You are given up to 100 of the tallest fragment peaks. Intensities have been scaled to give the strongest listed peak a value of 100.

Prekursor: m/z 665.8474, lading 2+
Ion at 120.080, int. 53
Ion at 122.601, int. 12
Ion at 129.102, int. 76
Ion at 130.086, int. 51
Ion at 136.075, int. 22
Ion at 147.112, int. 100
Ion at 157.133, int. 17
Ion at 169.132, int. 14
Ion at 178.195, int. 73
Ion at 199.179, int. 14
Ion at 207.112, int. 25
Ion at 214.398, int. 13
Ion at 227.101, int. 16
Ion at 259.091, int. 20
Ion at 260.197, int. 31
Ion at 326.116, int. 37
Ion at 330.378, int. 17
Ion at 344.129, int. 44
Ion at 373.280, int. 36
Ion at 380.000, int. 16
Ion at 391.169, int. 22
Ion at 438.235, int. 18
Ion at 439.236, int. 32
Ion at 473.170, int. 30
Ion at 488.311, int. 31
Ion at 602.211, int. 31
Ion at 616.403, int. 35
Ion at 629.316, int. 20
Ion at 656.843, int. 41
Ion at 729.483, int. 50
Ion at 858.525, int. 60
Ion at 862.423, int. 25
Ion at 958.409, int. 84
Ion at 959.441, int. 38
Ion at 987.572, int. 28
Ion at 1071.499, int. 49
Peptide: [Gln->pyro-Glu]-QTMEELKDLLK
Posterior probability: 0.99
PTMs: cyclisation to pyroglutamate on the N-terminus | Formula: C58H99N13O20S | Calculated monoisotopic mass: 1329.6850 Da | Share of listed intensity explained: 65% | Bonds covered: 8 of 10 | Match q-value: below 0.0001 | Source protein: Hepatocyte growth factor-regulated tyrosine kinase substrate (HGS, O14964) | Precursor neutral mass: 1329.680 Da | Stretches of unproven order: Q1-M3
Fragment assignments:
129.102  y1-H2O
130.086  y1-NH3
147.112  y1
259.091  EE internal
260.197  y2
326.116  b3-H2O
344.129  b3
373.280  y3
473.170  b4
488.311  y4
602.211  b5
616.403  y5
656.843  prec-H2O^2+
729.483  y6
858.525  y7
958.409  b8
987.572  y8
1071.499  b9

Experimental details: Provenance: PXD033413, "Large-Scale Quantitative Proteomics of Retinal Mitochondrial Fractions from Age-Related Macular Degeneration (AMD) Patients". The specimen is from Homo sapiens. Recorded for this sample: material: retinal pigment epithelium, organelle-enriched fraction; clinical group: early AMD (Minnesota Grading System stage 2). The proteins were cleaved with trypsin. The mass spectrometer was Orbitrap Fusion Lumos.